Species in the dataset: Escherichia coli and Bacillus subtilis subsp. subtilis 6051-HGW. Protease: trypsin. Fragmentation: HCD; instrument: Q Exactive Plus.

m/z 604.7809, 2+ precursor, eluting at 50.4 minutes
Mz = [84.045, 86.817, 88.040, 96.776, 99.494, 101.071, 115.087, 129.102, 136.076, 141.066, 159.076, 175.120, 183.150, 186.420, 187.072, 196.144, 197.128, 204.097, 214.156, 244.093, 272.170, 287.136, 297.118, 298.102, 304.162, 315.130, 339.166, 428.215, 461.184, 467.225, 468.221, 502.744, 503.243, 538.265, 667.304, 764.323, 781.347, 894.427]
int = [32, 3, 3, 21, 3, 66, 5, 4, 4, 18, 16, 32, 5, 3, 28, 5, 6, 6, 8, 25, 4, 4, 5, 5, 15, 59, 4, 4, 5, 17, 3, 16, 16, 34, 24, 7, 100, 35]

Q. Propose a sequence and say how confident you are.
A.
1. ADQINEAYER [99%]

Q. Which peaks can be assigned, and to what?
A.
Imm-E-H2O: 84.045
Imm-D: 88.040
Imm-Q: 101.071
Imm-Y: 136.076
a2+: 159.076
y1+: 175.120
b2+: 187.072
internal-DQ: 244.093
a3+: 287.136
b3-H2O+: 297.118
b3-NH3+: 298.102
y2+: 304.162
b3+: 315.130
b4+: 428.215
y3+: 467.225
y8-H2O++: 502.744
y8-H2O++ isotope: 503.243
y4+: 538.265
y5+: 667.304
y6-NH3+: 764.323
y6+: 781.347
y7+: 894.427

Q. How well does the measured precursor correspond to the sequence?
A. The error is +0.3 ppm relative to the theoretical m/z of 604.7807.